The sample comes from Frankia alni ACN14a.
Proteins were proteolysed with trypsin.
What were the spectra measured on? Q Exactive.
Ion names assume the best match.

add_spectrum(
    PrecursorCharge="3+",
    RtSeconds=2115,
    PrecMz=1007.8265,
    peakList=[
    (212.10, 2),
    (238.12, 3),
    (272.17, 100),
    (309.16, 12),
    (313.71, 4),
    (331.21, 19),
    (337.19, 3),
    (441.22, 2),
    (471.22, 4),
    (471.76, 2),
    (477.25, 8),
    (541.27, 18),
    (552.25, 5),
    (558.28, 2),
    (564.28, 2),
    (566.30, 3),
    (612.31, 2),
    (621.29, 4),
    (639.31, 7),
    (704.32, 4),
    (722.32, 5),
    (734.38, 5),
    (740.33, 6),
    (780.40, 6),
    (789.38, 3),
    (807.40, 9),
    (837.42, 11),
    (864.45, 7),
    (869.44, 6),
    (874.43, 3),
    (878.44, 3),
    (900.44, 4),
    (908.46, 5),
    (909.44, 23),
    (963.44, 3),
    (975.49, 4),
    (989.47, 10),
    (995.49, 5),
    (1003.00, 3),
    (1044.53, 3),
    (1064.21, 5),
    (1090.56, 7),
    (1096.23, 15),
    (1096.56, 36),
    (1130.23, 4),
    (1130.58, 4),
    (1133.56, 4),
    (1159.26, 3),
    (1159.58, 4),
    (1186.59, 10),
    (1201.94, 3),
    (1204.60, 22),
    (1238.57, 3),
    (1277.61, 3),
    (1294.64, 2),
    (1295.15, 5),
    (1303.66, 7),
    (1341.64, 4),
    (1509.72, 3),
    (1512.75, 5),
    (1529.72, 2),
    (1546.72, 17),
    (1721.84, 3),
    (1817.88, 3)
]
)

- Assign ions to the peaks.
  272.17: y2 +PR; 541.27: y5 +PGD; 612.31: y6 +A; 780.40: y8 +PA; 837.42: y9 +G; 908.46: y10 +A; 995.49: y11 +S; 1341.64: y15; 1509.72: y17 +PA; 1817.88: y20 +PPN; 909.44: y20(2+); 212.10: b2 +NP; 471.22: b5 +TGT; 639.31: b7 +PA; 807.40: b9 +PA; 975.49: b11 +PA; 1133.56: b13 +SA; 1204.60: b14 +A; 1512.75: b17 +PPN; 900.44: y20-H2O(2+); 1186.59: b14-H2O; 309.16: int PPN; 337.19: int PAPA; 477.25: int PPNPA; 564.28: int PPNPAS

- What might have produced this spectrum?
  {"NPTGTPAPAPASAAPPNPASGTTSAGPAAPGDPR": "high, 99%"}

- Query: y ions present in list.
  y2, y5, y6, y8, y9, y10, y11, y15, y17 and y20.

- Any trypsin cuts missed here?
  No, none.

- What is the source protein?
  Integral membrane protein (FRAAL6563, Q0RBJ8), residues 118 to 151.

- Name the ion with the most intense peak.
  The peak at m/z 272.17 belongs to y2, i.e. the last 2 residues (PR), charge 1+.